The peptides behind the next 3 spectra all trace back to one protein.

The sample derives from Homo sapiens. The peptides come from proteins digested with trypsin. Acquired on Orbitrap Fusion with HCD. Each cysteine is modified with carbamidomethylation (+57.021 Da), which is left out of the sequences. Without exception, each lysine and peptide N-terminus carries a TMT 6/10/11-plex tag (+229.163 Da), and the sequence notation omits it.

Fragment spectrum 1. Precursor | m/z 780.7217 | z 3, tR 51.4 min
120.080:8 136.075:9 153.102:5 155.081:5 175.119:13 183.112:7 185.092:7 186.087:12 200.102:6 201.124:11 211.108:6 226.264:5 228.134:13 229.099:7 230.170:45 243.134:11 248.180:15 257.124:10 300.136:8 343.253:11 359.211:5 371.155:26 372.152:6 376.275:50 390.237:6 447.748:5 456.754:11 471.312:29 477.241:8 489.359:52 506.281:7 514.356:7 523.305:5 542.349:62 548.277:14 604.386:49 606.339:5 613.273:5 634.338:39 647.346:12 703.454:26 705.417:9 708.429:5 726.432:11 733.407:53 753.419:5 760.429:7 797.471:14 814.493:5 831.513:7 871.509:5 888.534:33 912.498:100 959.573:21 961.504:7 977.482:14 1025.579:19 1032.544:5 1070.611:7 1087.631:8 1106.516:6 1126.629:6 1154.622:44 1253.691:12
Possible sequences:
1. EFQVPMATTEGCLVASTNR	high, 99%
Annotated peaks: imm F at 120.080, y1 at 175.119, cleaved tag at 230.170, b1 at 359.211, y4 at 477.241, b2 at 506.281, y5 at 548.277, a3 at 606.339, b3 at 634.338, y6 at 647.346, a4 at 705.417, b4 at 733.407, y7 at 760.429, b6 at 961.504, y9 at 977.482, b7 at 1032.544, y10 at 1106.516

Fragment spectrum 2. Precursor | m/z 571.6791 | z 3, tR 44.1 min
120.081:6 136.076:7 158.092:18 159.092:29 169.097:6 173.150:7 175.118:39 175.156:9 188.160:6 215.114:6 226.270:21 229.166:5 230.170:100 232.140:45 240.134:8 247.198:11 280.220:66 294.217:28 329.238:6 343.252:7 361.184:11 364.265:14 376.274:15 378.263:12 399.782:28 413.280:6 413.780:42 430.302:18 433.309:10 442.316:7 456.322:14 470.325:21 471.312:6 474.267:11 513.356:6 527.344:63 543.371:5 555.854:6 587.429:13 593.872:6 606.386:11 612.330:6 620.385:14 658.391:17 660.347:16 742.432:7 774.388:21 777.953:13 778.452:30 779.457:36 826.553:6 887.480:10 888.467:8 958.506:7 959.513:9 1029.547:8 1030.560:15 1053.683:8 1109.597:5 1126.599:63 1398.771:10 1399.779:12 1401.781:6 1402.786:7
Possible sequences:
1. KPAAINWIEGR	high, 99%
Annotated peaks: y1-NH3 at 158.092, imm W at 159.092, internal PA at 169.097, y1 at 175.118, y2-NH3 at 215.114, cleaved tag at 230.170, y2 at 232.140, internal PAA at 240.134, b1++ at 294.217, y3 at 361.184, b3++ at 378.263, b4++ at 413.780, b5++ at 470.325, y4 at 474.267, b6++ at 527.344, b1 at 587.429, b7++ at 620.385, y5 at 660.347, y6 at 774.388, b4 at 826.553, y7 at 887.480, y8 at 958.506, y9 at 1029.547, b6 at 1053.683, y10 at 1126.599

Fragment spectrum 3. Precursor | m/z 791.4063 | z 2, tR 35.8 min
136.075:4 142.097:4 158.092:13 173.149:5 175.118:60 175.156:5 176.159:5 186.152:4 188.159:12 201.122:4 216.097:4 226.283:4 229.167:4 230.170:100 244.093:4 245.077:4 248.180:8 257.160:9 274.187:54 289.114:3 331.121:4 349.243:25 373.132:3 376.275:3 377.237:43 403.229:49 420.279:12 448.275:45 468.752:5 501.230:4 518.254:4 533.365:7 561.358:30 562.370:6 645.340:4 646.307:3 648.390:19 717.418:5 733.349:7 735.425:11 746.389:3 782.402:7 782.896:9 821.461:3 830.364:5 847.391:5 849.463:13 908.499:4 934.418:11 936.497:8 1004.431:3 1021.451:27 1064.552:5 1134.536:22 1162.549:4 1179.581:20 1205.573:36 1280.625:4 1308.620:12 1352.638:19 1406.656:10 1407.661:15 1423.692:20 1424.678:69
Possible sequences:
1. FALSSNSQDEVR	high, 99%
Annotated peaks: y1-NH3 at 158.092, y1 at 175.118, internal LS at 201.122, internal SQ at 216.097, cleaved tag at 230.170, internal QD at 244.093, internal DE at 245.077, y2-NH3 at 257.160, y2 at 274.187, internal SSN at 289.114, internal SQD at 331.121, a1 at 349.243, internal QDE at 373.132, b1 at 377.237, y3 at 403.229, a2 at 420.279, b2 at 448.275, y4-NH3 at 501.230, y4 at 518.254, a3 at 533.365, b3 at 561.358, y5 at 646.307, b4 at 648.390, b5-H2O at 717.418, y6 at 733.349, b5 at 735.425, precursor-H2O++ at 782.402, precursor-NH3++ at 782.896, y7-NH3 at 830.364, y7 at 847.391, b6 at 849.463, a7 at 908.499, y8 at 934.418, b7 at 936.497, y9-NH3 at 1004.431, y9 at 1021.451, b8 at 1064.552, y10 at 1134.536, b9-NH3 at 1162.549, b9 at 1179.581, y11 at 1205.573, a10 at 1280.625, b10 at 1308.620

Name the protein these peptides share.
3-hydroxy-3-methylglutaryl-coenzyme A reductase (HMGCR, P04035).

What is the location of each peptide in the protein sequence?
FALSSNSQDEVR (143-154), EFQVPMATTEGCLVASTNR (550-568), KPAAINWIEGR (692-702).

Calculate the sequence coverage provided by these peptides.
In residues: 42 of 888, or 5%.